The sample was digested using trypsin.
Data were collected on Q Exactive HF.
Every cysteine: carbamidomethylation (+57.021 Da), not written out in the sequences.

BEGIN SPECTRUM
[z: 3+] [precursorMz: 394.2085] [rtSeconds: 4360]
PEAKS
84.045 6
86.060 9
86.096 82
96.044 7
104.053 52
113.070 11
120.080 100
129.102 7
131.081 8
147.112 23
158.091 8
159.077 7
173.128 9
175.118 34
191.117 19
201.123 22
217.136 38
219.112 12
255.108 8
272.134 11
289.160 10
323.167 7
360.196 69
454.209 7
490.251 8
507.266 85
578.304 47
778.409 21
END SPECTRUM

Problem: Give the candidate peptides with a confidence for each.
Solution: GTMLSIAFANR, 99%

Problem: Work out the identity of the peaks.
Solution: 120.080 (imm. F), 507.266 (y4), 86.096 (imm. L/I), 360.196 (y3), 104.053 (imm. M), 578.304 (y5), 175.118 (y1), 201.123 (int(LS)), 778.409 (y7), 191.117 (int(AF-CO)), 219.112 (int(AF)), 272.134 (y2-NH3), 289.160 (y2), 173.128 (int(LS-CO)), 158.091 (y1-NH3), 131.081 (a2), 159.077 (b2)